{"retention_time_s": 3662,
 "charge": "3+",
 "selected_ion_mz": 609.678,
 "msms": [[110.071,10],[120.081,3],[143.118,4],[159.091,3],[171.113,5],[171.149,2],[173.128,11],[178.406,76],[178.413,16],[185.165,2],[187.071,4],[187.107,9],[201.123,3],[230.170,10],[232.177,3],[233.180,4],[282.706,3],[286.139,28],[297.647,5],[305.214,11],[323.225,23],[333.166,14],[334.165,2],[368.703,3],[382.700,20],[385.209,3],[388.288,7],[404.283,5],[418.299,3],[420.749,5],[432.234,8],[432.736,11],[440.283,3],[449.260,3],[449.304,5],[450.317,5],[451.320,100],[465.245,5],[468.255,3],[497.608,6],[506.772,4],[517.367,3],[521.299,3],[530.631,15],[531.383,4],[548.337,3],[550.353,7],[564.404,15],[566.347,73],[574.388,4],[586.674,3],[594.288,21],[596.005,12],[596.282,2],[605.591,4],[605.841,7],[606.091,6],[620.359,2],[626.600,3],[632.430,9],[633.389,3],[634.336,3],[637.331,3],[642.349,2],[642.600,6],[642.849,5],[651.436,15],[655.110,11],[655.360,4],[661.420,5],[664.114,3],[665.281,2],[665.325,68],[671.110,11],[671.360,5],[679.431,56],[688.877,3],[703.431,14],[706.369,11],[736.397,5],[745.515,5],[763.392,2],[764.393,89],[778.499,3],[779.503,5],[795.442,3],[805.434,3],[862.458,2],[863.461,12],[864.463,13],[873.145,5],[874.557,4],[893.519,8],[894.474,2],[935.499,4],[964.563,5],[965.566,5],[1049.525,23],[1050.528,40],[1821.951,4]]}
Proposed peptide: [TMTpro]-C[Carbamidomethyl]EAVVADVLDK[TMTpro], probability 99%
Monoisotopic mass: 1826.0105 Da
Bond coverage: 10 of 10
Protein match: Peroxisomal multifunctional enzyme type 2 (HSD17B4, P51659)
Order not shown by the fragments: none
Labelled peaks: 143.118 AV-CO internal, 171.113 AV internal, 187.071 AD internal, 286.139 VAD internal, 305.214 intact tag, 385.209 VVAD internal, 451.320 y1, 465.245 b1, 548.337 y2-H2O, 566.347 y2, 594.288 b2, 637.331 a3, 661.420 y3-H2O, 665.325 b3, 679.431 y3, 736.397 a4, 764.393 b4, 778.499 y4, 863.461 b5, 864.463 b5 isotope, 893.519 y5, 964.563 y6, 965.566 y6 isotope, 1049.525 b7

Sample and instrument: The material is from Homo sapiens. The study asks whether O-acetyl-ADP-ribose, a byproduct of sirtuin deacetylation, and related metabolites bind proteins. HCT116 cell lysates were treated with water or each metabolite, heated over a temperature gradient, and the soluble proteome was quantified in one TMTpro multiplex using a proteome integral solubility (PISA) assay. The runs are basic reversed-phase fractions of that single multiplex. Conditions of this sample: strain: HCT116; material: cell lysate; extract: soluble fraction after 48-58 °C heat gradient; multiplexed treatments: water control, O-acetyl-ADP-ribose, ADP-ribose, nicotinamide, NAD, AMP (1 mM each). Proteolytic enzyme: trypsin. The mass spectrometer used was Orbitrap Fusion Lumos, with HCD as the fragmentation method.